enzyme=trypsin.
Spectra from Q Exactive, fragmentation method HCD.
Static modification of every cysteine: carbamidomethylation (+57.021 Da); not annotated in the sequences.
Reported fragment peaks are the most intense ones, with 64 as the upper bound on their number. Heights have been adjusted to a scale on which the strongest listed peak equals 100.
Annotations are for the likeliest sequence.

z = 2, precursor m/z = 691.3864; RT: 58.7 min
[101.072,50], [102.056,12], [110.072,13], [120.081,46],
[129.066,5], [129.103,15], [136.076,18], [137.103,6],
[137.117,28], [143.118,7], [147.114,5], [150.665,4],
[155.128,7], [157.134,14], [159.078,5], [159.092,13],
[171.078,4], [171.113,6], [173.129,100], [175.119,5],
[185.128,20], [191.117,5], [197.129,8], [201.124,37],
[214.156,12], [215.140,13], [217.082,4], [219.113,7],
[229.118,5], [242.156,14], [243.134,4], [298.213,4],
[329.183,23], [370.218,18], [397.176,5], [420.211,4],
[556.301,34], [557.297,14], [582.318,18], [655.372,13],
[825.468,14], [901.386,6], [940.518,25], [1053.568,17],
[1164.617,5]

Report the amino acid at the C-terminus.
Lysine, K.

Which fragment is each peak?
101.072 -> imm(Q) | 129.066 -> int GA | 137.117 -> y1-H2O | 143.118 -> int GL-CO | 155.128 -> y1 | 159.078 -> int AS | 159.092 -> imm(W) | 171.113 -> int GL | 173.129 -> a2 | 201.124 -> b2 | 229.118 -> int LD | 242.156 -> y2 | 329.183 -> b3 | 370.218 -> y4 | 556.301 -> y5 | 557.297 -> b5 | 582.318 -> y11-H2O++ | 655.372 -> y6 | 825.468 -> y8 | 1053.568 -> y10 | 1164.617 -> y11-NH3

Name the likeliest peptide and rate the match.
SIQLDGLVWGASK[Label:13C(6)15N(2)]
How sure: 99%